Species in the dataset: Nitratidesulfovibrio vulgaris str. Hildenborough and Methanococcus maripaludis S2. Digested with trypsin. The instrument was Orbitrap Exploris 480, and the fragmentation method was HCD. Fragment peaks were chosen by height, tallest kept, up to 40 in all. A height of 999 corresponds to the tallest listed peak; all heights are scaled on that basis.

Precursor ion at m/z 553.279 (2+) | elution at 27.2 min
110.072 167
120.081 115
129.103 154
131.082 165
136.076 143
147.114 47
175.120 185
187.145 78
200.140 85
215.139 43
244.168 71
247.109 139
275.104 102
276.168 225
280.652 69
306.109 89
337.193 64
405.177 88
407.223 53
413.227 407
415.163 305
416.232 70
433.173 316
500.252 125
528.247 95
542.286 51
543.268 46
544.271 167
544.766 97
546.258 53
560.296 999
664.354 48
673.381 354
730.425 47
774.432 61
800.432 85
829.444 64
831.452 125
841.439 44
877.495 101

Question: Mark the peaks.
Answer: 175.120 = y1 +R, 276.168 = y2 +T, 413.227 = y3 +H, 560.296 = y4 +F, 280.652 = y4++, 673.381 = y5 +I, 337.193 = y5++, 774.432 = y6 +T, 831.452 = y7 +G, 416.232 = y7++, 275.104 = b2 +[-17.0265]-QY, 433.173 = b4 +GT, 546.258 = b5 +I, 542.286 = y4-H2O, 543.268 = y4-NH3, 407.223 = y7-H2O++, 415.163 = b4-H2O, 528.247 = b5-H2O, 247.109 = a2, 405.177 = a4, 544.271 = precursor-H2O++, 544.766 = precursor-NH3++, 187.145 = int. TI-CO, 215.139 = int. TI, 110.072 = Imm-H, 120.081 = Imm-F, 136.076 = Imm-Y

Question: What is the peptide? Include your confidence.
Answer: [-17.0265]-QYGTIFHTR
Estimated probability: 0.99

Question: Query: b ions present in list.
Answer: b2, b4 and b5.

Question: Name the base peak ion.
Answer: m/z 560.296: y4, the last 4 residues (FHTR), charge 1+.

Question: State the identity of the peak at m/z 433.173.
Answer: The signal at m/z 433.173 is annotated b4: the first 4 residues (QYGT), charge 1+.

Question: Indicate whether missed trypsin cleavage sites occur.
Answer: No missed cleavages.